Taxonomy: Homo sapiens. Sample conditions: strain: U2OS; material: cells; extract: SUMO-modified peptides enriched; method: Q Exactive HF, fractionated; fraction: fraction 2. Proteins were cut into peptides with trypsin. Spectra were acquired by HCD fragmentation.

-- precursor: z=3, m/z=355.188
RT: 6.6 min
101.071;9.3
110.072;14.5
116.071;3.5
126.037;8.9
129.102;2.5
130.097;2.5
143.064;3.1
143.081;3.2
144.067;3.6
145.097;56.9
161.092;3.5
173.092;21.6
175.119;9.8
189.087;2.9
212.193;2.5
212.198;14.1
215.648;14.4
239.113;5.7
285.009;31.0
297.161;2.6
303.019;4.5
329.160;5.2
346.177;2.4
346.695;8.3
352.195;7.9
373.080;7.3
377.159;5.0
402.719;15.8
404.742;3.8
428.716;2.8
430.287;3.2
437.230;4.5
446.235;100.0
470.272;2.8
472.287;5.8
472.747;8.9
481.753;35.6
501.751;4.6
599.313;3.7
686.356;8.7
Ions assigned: 175.119 (y1), 430.287 (y3), 215.648 (y3++), 352.195 (y6++), 402.719 (y7++), 446.235 (y8++), 481.753 (y9++), 173.092 (b2), 686.356 (y6-NH3), 437.230 (y8-H2O++), 472.747 (y9-H2O++), 145.097 (a2), 161.092 (internal ST-CO), 189.087 (internal ST)
Top hit: TASTGTDRVR
Assignment confidence: confident, 99%
Next best: n/a
Modified residues: none
Elemental formula: C41H74N16O17
Theoretical neutral mass: 1062.5418 Da
Protein: E3 ubiquitin-protein ligase Topors (TOPORS, Q9NS56)
Position in protein: 779-788
Organism: Homo sapiens
Neutral mass: 1062.542 Da
Order not fixed by the main ion series: G5-D7, R8-V9